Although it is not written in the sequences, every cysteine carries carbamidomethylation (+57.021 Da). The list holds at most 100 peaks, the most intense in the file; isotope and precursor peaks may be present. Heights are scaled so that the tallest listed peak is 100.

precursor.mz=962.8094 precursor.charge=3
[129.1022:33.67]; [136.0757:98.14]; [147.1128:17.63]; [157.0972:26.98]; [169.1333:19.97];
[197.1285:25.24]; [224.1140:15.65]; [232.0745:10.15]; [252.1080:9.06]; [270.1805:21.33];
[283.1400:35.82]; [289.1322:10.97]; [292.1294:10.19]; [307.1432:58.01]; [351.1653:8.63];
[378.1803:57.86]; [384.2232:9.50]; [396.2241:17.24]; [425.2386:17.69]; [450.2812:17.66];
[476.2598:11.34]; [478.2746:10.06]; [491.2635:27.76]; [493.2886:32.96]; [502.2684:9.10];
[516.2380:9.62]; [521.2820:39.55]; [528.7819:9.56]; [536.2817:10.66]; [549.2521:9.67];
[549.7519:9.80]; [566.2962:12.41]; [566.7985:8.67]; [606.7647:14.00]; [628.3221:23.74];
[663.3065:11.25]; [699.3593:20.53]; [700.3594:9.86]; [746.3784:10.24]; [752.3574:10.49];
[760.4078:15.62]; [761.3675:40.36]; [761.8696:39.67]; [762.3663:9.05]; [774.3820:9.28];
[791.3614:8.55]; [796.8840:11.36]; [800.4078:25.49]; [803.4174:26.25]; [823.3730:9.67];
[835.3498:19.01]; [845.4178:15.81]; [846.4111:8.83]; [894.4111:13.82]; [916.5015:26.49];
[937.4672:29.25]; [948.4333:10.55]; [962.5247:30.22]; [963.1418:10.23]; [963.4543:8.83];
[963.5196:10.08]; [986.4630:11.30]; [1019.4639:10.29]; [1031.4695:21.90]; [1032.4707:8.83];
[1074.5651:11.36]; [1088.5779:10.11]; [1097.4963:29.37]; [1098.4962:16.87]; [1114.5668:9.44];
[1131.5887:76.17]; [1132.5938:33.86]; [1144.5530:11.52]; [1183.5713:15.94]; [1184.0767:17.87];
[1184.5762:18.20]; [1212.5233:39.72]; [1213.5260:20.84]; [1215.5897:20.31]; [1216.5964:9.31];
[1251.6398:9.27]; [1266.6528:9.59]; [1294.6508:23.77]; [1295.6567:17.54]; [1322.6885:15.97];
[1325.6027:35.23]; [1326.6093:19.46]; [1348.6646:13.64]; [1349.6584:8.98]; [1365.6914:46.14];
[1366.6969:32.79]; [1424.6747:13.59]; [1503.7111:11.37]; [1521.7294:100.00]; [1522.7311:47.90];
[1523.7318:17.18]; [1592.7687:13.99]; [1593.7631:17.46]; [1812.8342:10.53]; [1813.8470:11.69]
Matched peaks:
147.1128: y1+ +K
307.1432: y2+ +C
378.1803: y3+ +A
491.2635: y4+ +I
628.3221: y5+ +H
699.3593: y6+ +A
800.4078: y7+ +T
937.4672: y8+ +H
1097.4963: y9+ +C
549.2521: y9++
1212.5233: y10+ +D
606.7647: y10++
1325.6027: y11+ +L
663.3065: y11++
1424.6747: y12+ +V
1521.7294: y13+ +P
761.3675: y13++
1592.7687: y14+ +A
796.8840: y14++
1812.8342: y16+ +GY
1183.5713: y22++
157.0972: b1+ +(carb)-I
270.1805: b2+ +L
384.2232: b3+ +N
521.2820: b4+ +H
803.4174: b7+ +PGQ
916.5015: b8+ +I
502.2684: b9++ +S
1074.5651: b10+ +A
1131.5887: b11+ +G
566.2962: b11++
1294.6508: b12+ +Y
1365.6914: b13+ +A
289.1322: y2-H2O+
1503.7111: y13-H2O+
752.3574: y13-H2O++
528.7819: b10-H2O++
1114.5668: b11-NH3+
1348.6646: b13-NH3+
129.1022: a1+
493.2886: a4+
1266.6528: a12+
169.1333: int PV-CO
197.1285: int PV
224.1140: int NH-CO
232.0745: int AC
252.1080: int NH
283.1400: int PGQ
292.1294: int AGY
396.2241: int PGQI
425.2386: int PVLD
136.0757: imm Y
549.7519: y9++ isotope
566.7985: b11++ isotope
700.3594: y6+ isotope
761.8696: y13++ isotope
762.3663: y13++ 2nd isotope
1098.4962: y9+ isotope
1132.5938: b11+ isotope
1184.0767: y22++ isotope
1184.5762: y22++ 2nd isotope
1213.5260: y10+ isotope
1295.6567: b12+ isotope
1326.6093: y11+ isotope
1349.6584: b13-NH3+ isotope
1366.6969: b13+ isotope
1522.7311: y13+ isotope
1523.7318: y13+ 2nd isotope
1593.7631: y14+ isotope
1813.8470: y16+ isotope
Likeliest peptide: (carb)-ILNHPGQISAGYAPVLDCHTAHIACK
Reliability: 99%
Monoisotopic mass: 2885.4065 Da
Mass error: -0.0 ppm
Intensity explained: 82%
Bond coverage: 23 of 25
Neutral mass: 2885.406 Da

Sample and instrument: This one is from Homo sapiens. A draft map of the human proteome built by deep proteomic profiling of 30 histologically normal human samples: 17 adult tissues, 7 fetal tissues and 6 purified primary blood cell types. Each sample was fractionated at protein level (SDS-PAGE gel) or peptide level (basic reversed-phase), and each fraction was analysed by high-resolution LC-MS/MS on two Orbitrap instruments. Experimental condition: clinical group: histologically normal; time: adult; material: natural killer cells; extract: basic reversed-phase peptide fractionation; method: basic reversed-phase fractionation, LTQ Orbitrap Elite; fraction: 21. For these spectra the fragmentation method was HCD.